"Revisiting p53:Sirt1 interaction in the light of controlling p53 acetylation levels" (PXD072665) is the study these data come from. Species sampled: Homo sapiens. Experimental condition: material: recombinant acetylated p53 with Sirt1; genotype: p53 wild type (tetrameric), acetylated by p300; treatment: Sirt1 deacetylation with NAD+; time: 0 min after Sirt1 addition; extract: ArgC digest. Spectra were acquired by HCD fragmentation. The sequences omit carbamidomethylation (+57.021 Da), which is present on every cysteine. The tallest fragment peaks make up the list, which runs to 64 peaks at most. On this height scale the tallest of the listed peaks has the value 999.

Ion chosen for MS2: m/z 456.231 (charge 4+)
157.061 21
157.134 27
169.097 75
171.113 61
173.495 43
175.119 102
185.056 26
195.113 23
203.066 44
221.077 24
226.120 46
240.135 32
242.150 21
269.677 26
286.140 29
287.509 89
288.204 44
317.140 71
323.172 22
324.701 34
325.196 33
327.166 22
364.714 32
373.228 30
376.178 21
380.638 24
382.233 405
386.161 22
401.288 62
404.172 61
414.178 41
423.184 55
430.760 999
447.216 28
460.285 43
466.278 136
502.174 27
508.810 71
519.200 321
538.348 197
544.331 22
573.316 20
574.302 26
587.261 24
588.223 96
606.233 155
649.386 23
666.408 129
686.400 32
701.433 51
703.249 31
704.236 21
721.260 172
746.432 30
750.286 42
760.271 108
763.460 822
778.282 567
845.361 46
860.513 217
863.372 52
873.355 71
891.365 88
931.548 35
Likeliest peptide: RCSDSDGLAPPQHLIR [0.99]
Monoisotopic mass: 1820.8952 Da; Share of listed intensity explained: 89%; Protein match: Cellular tumor antigen p53 (TP53, P04637); Location: 181-196; Taxon: Homo sapiens; Cleavage: one end was not made by the enzyme; Order taken from the database: R1-C2
Explained peaks: internal AP (169.097) | internal GL (171.113) | y1 (175.119) | internal SD-H2O (185.056) | internal PP (195.113) | internal SD (203.066) | internal PQ (226.120) | internal GLA (242.150) | y4^2+ (269.677) | internal DGL (286.140) | y7^3+ (287.509) | y2 (288.204) | b2 (317.140) | internal PPQ (323.172) | y5-NH3^2+ (325.196) | a3 (376.178) | b7-H2O^2+ (380.638) | y6^2+ (382.233) | b3-H2O (386.161) | y3 (401.288) | b3 (404.172) | y7^2+ (430.760) | y8^2+ (466.278) | b4-NH3 (502.174) | b4 (519.200) | y4 (538.348) | internal PPQHL (573.316) | b5-H2O (588.223) | b5 (606.233) | y5-NH3 (649.386) | y5 (666.408) | internal PPQHLI (686.400) | b6-H2O (703.249) | b6-NH3 (704.236) | b6 (721.260) | y6-NH3 (746.432) | a7 (750.286) | b7-H2O (760.271) | y6 (763.460) | b7 (778.282) | y7 (860.513) | a8 (863.372) | b8-H2O (873.355) | b8 (891.365) | y8 (931.548)